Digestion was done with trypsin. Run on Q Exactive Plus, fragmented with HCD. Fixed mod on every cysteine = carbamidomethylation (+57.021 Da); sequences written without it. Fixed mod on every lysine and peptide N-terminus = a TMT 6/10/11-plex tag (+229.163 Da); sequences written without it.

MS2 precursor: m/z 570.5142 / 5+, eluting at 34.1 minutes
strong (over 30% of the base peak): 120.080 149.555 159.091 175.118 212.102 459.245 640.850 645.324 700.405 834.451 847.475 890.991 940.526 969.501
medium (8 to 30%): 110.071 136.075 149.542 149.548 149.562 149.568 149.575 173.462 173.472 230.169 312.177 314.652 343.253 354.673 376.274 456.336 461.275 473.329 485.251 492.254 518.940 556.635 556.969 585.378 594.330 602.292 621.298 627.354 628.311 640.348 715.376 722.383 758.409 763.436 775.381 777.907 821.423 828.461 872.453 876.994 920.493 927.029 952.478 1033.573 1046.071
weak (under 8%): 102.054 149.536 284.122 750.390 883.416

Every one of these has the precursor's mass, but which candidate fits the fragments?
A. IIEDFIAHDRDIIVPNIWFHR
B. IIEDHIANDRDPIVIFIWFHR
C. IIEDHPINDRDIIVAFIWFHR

A fits best.

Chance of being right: 0.99
Peak labels: 175.118 -> y1; 312.177 -> y2; 459.245 -> y3; 645.324 -> y4; 758.409 -> y5; 872.453 -> y6; 969.501 -> y7; 485.251 -> y7 2+; 343.253 -> b1; 456.336 -> b2; 585.378 -> b3; 700.405 -> b4; 847.475 -> b5; 777.907 -> b11 2+; 518.940 -> b11 3+; 834.451 -> b12 2+; 556.635 -> b12 3+; 890.991 -> b13 2+; 594.330 -> b13 3+; 940.526 -> b14 2+; 627.354 -> b14 3+; 1046.071 -> b16 2+; 314.652 -> y4-NH3 2+; 952.478 -> y7-NH3; 212.102 -> int. PN; 102.054 -> immonium E; 110.071 -> immonium H; 120.080 -> immonium F; 159.091 -> immonium W; 230.169 -> whole tag; 556.969 -> b12 3+ 13C